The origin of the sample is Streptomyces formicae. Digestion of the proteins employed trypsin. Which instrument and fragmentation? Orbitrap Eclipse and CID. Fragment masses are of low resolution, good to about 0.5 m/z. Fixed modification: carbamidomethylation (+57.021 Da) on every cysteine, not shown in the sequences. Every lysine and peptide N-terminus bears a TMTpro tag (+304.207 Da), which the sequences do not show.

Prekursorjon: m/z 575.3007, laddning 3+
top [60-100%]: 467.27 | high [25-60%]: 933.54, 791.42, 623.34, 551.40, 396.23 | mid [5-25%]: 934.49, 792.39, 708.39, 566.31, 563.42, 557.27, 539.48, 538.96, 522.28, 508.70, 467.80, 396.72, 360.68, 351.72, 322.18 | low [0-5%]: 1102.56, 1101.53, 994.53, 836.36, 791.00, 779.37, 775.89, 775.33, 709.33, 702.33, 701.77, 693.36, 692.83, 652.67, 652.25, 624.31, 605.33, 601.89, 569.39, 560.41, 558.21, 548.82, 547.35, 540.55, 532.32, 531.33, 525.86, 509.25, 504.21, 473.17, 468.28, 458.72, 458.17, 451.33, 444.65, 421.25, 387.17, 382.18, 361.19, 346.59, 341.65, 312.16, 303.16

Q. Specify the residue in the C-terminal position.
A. It is arginine (R).

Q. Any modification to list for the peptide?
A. None.

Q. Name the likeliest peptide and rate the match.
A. GCTPAPGAWTVFR
Confidence: 0.99

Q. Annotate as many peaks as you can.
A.
322.18 → y2
360.68 → b4++
396.23 → b5++
421.25 → y3
467.27 → y8++
508.70 → b8++
551.40 → y10++
605.33 → b3-H2O
623.34 → b3
624.31 → b3 iso1
708.39 → y5
709.33 → y5 iso1
779.37 → y6
791.42 → b5
792.39 → b5 iso1
836.36 → y7
933.54 → y8
934.49 → y8 iso1
1101.53 → y10
1102.56 → y10 iso1

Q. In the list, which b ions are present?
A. b3, b4, b5 and b8.

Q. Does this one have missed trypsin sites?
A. Missed cleavages: none.